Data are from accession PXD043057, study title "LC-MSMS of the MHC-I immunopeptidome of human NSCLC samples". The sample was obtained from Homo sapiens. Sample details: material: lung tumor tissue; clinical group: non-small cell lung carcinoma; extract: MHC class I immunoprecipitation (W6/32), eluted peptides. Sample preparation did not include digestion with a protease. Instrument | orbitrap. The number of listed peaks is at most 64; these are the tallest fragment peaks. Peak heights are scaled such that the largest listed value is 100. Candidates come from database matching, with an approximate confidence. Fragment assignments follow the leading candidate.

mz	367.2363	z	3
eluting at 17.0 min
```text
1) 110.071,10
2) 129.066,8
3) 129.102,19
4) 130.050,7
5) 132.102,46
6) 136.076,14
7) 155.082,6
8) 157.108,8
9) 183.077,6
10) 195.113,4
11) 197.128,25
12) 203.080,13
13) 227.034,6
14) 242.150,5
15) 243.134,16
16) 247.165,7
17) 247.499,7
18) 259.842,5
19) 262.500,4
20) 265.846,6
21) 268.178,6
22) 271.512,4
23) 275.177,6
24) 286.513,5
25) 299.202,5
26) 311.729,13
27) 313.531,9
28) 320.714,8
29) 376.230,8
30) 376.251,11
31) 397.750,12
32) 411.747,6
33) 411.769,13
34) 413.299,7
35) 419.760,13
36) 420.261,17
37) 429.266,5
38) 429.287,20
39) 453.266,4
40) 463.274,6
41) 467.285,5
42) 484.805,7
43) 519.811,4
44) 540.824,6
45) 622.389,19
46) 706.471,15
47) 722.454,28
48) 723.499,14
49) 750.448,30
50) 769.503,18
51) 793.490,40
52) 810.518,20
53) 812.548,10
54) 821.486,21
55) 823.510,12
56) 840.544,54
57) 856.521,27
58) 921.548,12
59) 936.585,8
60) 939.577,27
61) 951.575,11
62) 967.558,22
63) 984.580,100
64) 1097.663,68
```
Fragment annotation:
- y1 +L, 132.10
- b3 +KRK, 413.30
- b6 +KVE, 769.50
- b7 +A, 840.54
- b8++ +Q, 484.81
- y2-H2O, 242.15
- y2-NH3, 243.13
- b2-NH3, 268.18
- b5-H2O++, 311.73
- b6-H2O++, 376.25
- b7-NH3, 823.51
- b7-H2O++, 411.77
- b8-NH3, 951.58
- a7, 812.55
First choice: KRKKVEAQL - 99%
Mods: none
Error: -0.2 ppm
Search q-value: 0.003
Source protein: Myosin-9 (MYH9, P35579)
Organism: Homo sapiens
Observed mass: 1098.687 Da
Stretches of unproven order: K1-K3, K4-E6